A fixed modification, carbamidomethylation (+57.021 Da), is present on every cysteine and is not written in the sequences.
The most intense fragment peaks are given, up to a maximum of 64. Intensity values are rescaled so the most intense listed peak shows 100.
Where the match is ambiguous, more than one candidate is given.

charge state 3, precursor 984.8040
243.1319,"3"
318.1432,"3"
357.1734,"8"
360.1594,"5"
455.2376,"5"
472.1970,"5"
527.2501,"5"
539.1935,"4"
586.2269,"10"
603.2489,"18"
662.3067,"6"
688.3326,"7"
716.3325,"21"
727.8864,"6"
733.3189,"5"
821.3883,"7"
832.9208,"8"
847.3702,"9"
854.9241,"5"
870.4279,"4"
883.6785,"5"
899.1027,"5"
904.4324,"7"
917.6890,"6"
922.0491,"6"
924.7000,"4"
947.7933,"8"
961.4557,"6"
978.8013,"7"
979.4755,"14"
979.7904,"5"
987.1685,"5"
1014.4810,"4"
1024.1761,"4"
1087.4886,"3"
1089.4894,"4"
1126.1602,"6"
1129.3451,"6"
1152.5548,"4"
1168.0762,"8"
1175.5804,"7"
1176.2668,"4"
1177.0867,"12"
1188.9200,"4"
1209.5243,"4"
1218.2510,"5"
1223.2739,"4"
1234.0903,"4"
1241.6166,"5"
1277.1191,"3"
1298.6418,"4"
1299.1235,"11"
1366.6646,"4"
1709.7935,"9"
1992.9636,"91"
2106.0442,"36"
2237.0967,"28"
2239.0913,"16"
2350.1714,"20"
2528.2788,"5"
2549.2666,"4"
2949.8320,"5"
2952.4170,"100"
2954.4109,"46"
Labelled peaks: 821.3883 y7; 1709.7935 y15; 1992.9636 y18 +PSV; 2106.0442 y19 +L; 2237.0967 y20 +M; 2350.1714 y21 +L; 1175.5804 y21 2+; 1298.6418 y23 2+ +N[+0.9840]M; 243.1319 b2 +LE; 357.1734 b3 +N; 472.1970 b4 +N[+0.9840]; 603.2489 b5 +M; 716.3325 b6 +L; 847.3702 b7 +M; 870.4279 b15 2+; 586.2269 b5-NH3; 688.3326 a6; 978.8013 precursor-H2O 3+; 2952.4170 precursor; 360.1594 internal N[+0.9840]ML
Assignment: LENN[+0.9840]MLMLPSVRPQDAGTYVCTATNR [likely]; LEN[+0.9840]NMLMLPSVRPQDAGTYVCTATNR [unlikely]
The doubt is over which residue is modified.
Protein's organism: Homo sapiens
Neutral mass: 2951.390 Da

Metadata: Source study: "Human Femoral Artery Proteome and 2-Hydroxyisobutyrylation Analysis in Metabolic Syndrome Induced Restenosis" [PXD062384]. Derived from Homo sapiens. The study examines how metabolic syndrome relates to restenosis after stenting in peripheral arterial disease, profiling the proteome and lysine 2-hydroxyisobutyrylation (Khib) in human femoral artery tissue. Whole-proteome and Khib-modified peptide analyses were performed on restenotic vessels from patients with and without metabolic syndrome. Digest: trypsin. Source instrument: timsTOF Pro. Multiply charged fragments may be listed at their singly charged m/z, since the data were charge-deconvoluted.